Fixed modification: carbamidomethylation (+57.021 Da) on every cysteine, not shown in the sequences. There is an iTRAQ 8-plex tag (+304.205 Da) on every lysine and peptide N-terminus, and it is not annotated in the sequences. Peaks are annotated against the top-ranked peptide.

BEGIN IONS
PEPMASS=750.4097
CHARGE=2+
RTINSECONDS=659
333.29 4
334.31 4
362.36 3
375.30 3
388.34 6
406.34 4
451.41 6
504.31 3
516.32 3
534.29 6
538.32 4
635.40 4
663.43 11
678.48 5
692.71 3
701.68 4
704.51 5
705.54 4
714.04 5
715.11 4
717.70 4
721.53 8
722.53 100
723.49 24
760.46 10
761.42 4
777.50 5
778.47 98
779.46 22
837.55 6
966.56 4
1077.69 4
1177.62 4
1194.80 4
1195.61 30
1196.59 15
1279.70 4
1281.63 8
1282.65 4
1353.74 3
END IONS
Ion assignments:
451.41  y1
538.32  y2
722.53  y4
837.55  y5
966.56  y6
406.34  b1
534.29  b2
663.43  b3
778.47  b4
704.51  y4-H2O
1077.69  y7-NH3
516.32  b2-H2O
760.46  b4-H2O
635.40  a3
723.49  y4 isotope
779.46  b4 isotope
Peptide: TQEDPSSK 99%
Formula: C49[13C]14H106N16[15N]2O23
Monoisotopic mass: 1498.8089 Da
Precursor error: -2.7 ppm
Stretches of unproven order: P5-S6

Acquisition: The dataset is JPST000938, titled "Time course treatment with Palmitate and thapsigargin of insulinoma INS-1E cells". The sample originates from Rattus rattus. Experimental condition: material: INS-1E insulinoma cells; strain: INS-1E. The proteins had been digested by trypsin. Recorded with CID fragmentation (instrument: LTQ Orbitrap Velos). Fragment m/z values are accurate only to about 0.5.